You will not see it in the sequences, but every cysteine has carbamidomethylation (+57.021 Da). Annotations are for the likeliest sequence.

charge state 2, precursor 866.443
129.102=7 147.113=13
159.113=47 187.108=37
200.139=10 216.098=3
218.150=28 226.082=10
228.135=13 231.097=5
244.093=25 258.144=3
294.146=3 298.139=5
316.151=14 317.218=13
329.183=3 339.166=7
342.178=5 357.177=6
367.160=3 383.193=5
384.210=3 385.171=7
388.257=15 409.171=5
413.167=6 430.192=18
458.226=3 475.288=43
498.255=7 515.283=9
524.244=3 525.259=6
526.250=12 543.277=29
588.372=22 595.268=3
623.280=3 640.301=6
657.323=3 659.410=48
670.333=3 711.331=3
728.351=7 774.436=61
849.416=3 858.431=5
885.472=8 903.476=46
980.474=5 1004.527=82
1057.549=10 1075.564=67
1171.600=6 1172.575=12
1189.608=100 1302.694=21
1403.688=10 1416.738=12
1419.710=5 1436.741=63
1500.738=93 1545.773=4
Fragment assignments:
147.11 y1
218.15 y2
317.22 y3
388.26 y4
475.29 y5
588.37 y6
659.41 y7
774.44 y8
903.48 y9
1004.53 y10
1075.56 y11
1189.61 y12
1302.69 y13
1416.74 y14
1545.77 y15
187.11 b2
316.15 b3
430.19 b4
543.28 b5
657.32 b6
728.35 b7
129.10 y1-H2O
200.14 y2-H2O
885.47 y9-H2O
1057.55 y11-H2O
1171.60 y12-H2O
1172.58 y12-NH3
298.14 b3-H2O
413.17 b4-NH3
526.25 b5-NH3
640.30 b6-NH3
711.33 b7-NH3
159.11 a2
515.28 a5
216.10 internal EN-CO
226.08 internal EN-H2O
228.14 internal NL
231.10 internal TE
244.09 internal EN
258.14 internal SAV
329.18 internal SAVA
339.17 internal ENL-H2O
342.18 internal NLN
357.18 internal ENL
Peptide matches:
- SVENLNATEN[+0.9840]AISAVAK | 99%
Elemental formula: C72H122N20O29
Monoisotopic mass: 1730.8687 Da
Intensity explained: 79%
Bonds covered: 15 of 16
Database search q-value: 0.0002
Order taken from the database: S1-V2

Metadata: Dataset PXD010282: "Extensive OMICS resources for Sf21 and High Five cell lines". Species listed for the study: Spodoptera frugiperda and Trichoplusia ni. Sample details: strain: High Five; material: cells; extract: tryptic peptides, high pH reversed-phase prefractionated; method: MaxQuant Andromeda peak list, HCD FTMS. The enzyme used for digestion was trypsin. Charge deconvolution was applied to those fragments whose charge was readable.